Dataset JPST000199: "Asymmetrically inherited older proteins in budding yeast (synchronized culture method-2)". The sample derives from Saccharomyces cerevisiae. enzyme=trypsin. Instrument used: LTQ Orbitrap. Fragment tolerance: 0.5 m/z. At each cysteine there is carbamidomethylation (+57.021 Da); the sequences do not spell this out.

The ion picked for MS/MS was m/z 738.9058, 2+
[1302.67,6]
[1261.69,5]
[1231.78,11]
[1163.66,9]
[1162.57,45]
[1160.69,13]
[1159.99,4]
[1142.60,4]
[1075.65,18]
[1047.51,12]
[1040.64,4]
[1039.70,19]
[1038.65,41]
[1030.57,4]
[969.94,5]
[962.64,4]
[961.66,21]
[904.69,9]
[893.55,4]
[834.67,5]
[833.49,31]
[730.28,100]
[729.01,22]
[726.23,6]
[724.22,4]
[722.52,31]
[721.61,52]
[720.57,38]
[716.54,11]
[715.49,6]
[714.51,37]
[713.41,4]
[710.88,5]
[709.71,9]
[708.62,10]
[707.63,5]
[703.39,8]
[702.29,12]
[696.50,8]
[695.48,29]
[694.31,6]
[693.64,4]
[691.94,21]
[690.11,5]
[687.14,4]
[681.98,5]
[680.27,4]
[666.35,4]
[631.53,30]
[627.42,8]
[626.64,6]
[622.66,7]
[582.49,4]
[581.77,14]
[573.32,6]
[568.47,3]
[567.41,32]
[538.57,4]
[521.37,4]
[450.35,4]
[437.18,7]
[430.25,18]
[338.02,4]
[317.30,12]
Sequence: NTVSNGALFHIAAR[Label:13C(6)]
How sure: 99%
Modifications: a heavy SILAC label on R14
Molecular formula: C58[13C]6H103N21O19
Monoisotopic mass: 1475.7940 Da
Share of listed intensity explained: 39%
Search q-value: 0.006
From protein: Mannan endo-1,6-alpha-mannosidase DCW1 (DCW1, P36091)
Neutral mass: 1475.797 Da
Assigned peaks:
y10^2	538.57
y11^2	581.77
b7-17	627.42
y12^2	631.53
y13^2	681.98
y6	720.57
precursor-18^2	730.28
y7	833.49
y7 M+1	834.67
y8	904.69
y9	961.66
y9 M+1	962.64
y10	1075.65
y11	1162.57
y11 M+1	1163.66
y12	1261.69